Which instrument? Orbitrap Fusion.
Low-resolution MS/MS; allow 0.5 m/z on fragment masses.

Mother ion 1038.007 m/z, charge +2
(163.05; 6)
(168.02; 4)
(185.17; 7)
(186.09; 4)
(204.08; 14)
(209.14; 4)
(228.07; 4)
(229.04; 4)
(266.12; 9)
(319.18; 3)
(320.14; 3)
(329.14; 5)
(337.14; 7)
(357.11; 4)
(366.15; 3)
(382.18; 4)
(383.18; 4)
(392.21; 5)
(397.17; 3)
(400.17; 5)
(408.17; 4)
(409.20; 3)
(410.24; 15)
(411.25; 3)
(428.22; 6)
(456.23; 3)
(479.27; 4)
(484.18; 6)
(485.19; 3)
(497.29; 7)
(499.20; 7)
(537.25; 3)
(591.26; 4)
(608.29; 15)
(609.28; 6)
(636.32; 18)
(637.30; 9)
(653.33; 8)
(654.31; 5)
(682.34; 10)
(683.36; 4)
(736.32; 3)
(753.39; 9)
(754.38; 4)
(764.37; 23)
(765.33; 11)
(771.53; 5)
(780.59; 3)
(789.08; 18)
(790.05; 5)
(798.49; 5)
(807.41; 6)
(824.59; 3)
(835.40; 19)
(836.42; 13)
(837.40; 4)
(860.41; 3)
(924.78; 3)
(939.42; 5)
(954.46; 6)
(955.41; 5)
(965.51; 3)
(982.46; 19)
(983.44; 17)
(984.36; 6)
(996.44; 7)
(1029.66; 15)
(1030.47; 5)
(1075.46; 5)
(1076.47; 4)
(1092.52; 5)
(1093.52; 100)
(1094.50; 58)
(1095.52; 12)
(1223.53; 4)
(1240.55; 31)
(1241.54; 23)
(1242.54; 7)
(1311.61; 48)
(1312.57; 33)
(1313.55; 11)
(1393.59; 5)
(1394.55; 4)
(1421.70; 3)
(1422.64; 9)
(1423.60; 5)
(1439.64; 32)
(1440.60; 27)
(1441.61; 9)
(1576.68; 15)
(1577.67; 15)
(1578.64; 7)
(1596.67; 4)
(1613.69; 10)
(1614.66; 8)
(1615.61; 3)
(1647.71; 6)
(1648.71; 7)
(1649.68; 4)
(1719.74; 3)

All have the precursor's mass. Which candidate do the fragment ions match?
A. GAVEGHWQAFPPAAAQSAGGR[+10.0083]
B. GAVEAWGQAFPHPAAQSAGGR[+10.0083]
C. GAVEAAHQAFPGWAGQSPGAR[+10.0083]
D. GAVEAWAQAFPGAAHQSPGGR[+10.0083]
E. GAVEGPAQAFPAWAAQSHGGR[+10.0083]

C

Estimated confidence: 99%
Annotation:
- y1-NH3, 168.02
- y1, 185.17
- b3, 228.07
- a4, 329.14
- b4, 357.11
- y4-H2O, 392.21
- a5, 400.17
- y4, 410.24
- y4 13C, 411.25
- b5, 428.22
- y5-H2O, 479.27
- y5, 497.29
- b6, 499.20
- a7 or y6-NH3, 608.29
- b7, 636.32
- b7 13C, 637.30
- y7, 682.34
- y7 13C, 683.36
- y8, 753.39
- y8 13C, 754.38
- b8, 764.37
- b8 13C, 765.33
- y15 2+, 789.08
- a9, 807.41
- b9, 835.40
- y9, 939.42
- a10, 954.46
- b10, 982.46
- y10, 996.44
- y11-H2O, 1075.46
- y11, 1093.52
- y11 13C, 1094.50
- y12-NH3, 1223.53
- y12, 1240.55
- y12 13C, 1241.54
- y13, 1311.61
- y13 13C, 1312.57
- b14, 1393.59
- b14 13C, 1394.55
- y14-H2O, 1421.70
- y14-NH3 or a15, 1422.64
- y14, 1439.64
- y14 13C, 1440.60
- y15, 1576.68
- y15 13C, 1577.67